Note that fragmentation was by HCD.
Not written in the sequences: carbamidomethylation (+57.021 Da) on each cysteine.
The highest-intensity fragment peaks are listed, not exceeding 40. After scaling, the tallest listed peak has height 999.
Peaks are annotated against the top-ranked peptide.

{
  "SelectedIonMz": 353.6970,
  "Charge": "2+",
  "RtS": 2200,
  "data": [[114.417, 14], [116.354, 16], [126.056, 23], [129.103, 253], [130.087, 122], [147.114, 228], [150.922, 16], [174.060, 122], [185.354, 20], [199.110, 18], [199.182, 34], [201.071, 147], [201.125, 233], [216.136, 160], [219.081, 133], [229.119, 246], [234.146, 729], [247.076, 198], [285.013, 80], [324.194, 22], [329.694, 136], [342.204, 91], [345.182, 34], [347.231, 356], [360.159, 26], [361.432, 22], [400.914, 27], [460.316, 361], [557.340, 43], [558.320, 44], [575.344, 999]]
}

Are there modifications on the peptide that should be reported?
Negative.

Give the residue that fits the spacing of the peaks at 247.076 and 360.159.
The spacing comes out at 113.083. That corresponds to leucine or isoleucine (L/I), residue mass 113.084.

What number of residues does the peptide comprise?
6 residues.

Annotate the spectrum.
129.103 y1-H2O
130.087 y1-NH3
147.114 y1
201.125 int LS
216.136 y2-H2O
219.081 a2
229.119 int DL
234.146 y2
247.076 b2
342.204 int DLL
345.182 precursor-NH3++
347.231 y3
360.159 b3
460.316 y4
558.320 y5-NH3
575.344 y5

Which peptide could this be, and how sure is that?
MDLLSK, probability 0.99